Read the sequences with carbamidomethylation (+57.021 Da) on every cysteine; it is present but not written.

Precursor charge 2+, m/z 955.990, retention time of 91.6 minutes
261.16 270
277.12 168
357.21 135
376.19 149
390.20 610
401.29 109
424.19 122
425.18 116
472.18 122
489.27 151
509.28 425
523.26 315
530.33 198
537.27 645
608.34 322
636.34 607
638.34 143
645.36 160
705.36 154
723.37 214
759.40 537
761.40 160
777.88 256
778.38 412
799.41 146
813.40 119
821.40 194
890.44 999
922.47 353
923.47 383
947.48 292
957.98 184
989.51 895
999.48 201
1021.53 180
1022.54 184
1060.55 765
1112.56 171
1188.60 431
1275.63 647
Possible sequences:
  IFEFVSQAVMNDELLR (confidence 99%)
Monoisotopic mass: 1909.9608 Da; Intensity explained: 80%; Bonds covered: 12 of 15; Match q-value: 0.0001
Ion assignments: 890.44 is y7, 989.51 is y8, 1060.55 is y9, 1275.63 is y11, 537.27 is b4, 390.20 is b3, 636.34 is b5, 759.40 is y6, 1188.60 is y10, 509.28 is a4, 923.47 is b8 iso1, 922.47 is b8, 608.34 is a5, 523.26 is int(FEFV), 947.48 is prec-17(2+), 261.16 is b2, 723.37 is b6, 530.33 is y4, 1021.53 is b9, 277.12 is int(FE), 761.40 is y13(2+), 645.36 is y5, 705.36 is b6-18, 376.19 is int(EFV), 424.19 is int(FEF), 401.29 is y3

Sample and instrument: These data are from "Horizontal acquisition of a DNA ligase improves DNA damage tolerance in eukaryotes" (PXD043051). Sample source (organism): Adineta vaga. Conditions of this sample: material: whole animal soluble protein extract. Digestion of the proteins employed trypsin. The spectra were recorded on timsTOF Pro.